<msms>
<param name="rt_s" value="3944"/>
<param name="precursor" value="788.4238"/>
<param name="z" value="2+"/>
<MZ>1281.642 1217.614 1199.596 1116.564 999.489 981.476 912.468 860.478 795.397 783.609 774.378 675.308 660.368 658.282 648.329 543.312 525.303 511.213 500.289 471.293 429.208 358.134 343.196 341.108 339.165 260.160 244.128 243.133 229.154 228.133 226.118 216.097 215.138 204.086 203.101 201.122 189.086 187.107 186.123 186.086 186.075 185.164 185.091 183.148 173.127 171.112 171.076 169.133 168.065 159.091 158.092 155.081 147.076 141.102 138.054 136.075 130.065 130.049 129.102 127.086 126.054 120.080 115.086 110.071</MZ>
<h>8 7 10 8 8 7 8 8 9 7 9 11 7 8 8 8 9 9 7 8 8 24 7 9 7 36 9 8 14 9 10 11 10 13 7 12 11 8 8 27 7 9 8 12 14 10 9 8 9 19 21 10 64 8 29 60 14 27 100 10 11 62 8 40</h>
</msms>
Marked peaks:
147.076,y1 +Q
260.160,y2 +L
186.086,b2 +NA
358.134,b4 +GD
675.308,b7 +VAF
774.378,b8 +V
1116.564,b11 +KDV
1217.614,b12 +T
130.049,y1-NH3
243.133,y2-NH3
341.108,b4-NH3
511.213,b6-NH3
658.282,b7-NH3
999.489,b10-H2O
1199.596,b12-H2O
158.092,a2
343.196,int(VKD)
120.080,Imm-F
Candidates, best first:
  NAGDVAFVKDVTVLQ: near certain, 99%
Modifications: none
Elemental formula: C70H114N18O23
Matched intensity: 36%
Bond coverage: 8 of 14
Measured neutral mass: 1574.833 Da
Order not fixed by the main ion series: N1-A2, G3-D4, V5-F7, K9-V11

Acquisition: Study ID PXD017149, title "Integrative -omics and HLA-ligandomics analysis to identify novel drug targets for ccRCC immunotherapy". Species: Homo sapiens. Conditions of this sample: material: tumor tissue; clinical group: clear cell renal cell carcinoma; extract: HLA class II peptides (Tü39 and L243 immunoprecipitation). The peptides were measured without protease digestion. Setup: LTQ Orbitrap, HCD.